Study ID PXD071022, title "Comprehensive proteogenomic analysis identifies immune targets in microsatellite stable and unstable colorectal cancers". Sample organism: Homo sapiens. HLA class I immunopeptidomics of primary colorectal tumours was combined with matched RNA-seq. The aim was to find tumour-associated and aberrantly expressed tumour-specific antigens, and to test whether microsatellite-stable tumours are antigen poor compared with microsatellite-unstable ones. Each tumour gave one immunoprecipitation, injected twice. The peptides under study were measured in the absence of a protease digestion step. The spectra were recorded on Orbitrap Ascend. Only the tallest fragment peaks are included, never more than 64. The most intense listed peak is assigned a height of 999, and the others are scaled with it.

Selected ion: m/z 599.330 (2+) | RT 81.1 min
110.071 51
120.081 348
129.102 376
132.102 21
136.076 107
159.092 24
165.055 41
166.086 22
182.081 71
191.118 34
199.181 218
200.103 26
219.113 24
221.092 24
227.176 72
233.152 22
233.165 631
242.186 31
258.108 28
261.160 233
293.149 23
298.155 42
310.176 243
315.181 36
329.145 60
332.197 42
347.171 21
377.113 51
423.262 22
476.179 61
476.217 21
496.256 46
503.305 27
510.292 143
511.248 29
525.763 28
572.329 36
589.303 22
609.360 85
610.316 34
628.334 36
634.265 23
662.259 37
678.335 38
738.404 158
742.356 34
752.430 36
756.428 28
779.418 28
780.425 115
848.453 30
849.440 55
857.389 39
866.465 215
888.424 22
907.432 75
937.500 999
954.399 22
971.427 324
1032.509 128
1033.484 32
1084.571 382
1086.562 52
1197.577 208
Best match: IFAQEVSLKY, probability 0.99
PTMs: none; Elemental formula: C57H88N12O16; Calculated monoisotopic mass: 1196.6441 Da; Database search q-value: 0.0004; Organism: Homo sapiens
Identified fragments: [(937.500, "y8"), (233.165, "a2"), (1084.571, "y9"), (120.081, "F immonium"), (310.176, "y2"), (261.160, "b2"), (866.465, "y7"), (738.404, "y6"), (510.292, "y4"), (136.076, "Y immonium"), (609.360, "y5"), (182.081, "y1"), (329.145, "internal AQE"), (849.440, "y7-NH3"), (332.197, "b3"), (191.118, "internal FA-CO"), (242.186, "internal LK"), (848.453, "y7-H2O"), (258.108, "internal QE"), (200.103, "internal AQ"), (219.113, "internal FA"), (293.149, "y2-NH3"), (589.303, "b5"), (423.262, "y3"), (476.217, "internal FAQE"), (347.171, "internal FAQ")]